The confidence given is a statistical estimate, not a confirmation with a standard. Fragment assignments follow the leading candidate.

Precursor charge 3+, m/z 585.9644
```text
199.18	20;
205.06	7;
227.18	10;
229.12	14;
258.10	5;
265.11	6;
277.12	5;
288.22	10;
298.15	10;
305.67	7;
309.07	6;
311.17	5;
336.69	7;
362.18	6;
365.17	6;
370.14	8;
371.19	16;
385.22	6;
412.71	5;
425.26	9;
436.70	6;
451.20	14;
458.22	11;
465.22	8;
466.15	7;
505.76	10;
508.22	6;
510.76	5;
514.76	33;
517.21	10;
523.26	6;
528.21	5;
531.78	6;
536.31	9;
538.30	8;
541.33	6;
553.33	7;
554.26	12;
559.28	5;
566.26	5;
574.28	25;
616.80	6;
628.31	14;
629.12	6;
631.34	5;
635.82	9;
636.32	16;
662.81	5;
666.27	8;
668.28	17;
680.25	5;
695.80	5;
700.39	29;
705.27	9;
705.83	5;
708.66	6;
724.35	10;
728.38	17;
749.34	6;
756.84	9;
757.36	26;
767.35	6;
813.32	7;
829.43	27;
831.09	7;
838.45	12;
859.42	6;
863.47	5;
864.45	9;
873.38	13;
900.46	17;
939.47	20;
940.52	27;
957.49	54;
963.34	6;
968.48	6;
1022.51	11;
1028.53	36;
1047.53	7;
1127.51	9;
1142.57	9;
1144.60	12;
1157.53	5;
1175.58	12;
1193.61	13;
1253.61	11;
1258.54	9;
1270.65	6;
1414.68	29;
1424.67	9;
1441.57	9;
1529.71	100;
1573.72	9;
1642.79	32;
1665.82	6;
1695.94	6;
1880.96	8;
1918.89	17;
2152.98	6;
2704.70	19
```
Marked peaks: 425.26: y3, 553.33: y4, 700.39: y5, 829.43: y6, 900.46: y7, 957.49: y8, 1028.53: y9, 514.76: y9 2+, 1142.57: y10, 1270.65: y11, 635.82: y11 2+, 1414.68: y13, 1529.71: y14, 1642.79: y15, 939.47: y8-H2O, 505.76: y9-H2O 2+, 1253.61: y11-NH3, 756.84: y14-NH3 2+, 199.18: a2
Potential peptides:
- LIDGSQNAGAEFQHIR: 0.99
Elemental formula: C75H118N24O25
Precursor mass error: +0.8 ppm
Bonds covered: 12 of 15
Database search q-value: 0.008
Specificity: one end was not made by the enzyme
Order not fixed by the main ion series: G4-S5, H14-R16

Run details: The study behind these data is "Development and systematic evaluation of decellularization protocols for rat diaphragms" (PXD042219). The sample derives from Rattus norvegicus. About 5 mg decellularized diaphragm tissue was homogenized and lyophilized, then digested by filter-aided sample preparation (FASP). Nano-LC (UltiMate 3000) coupled to an ESI-QTOF Impact II mass spectrometer. Protease used: trypsin. Instrument for these spectra: impact II.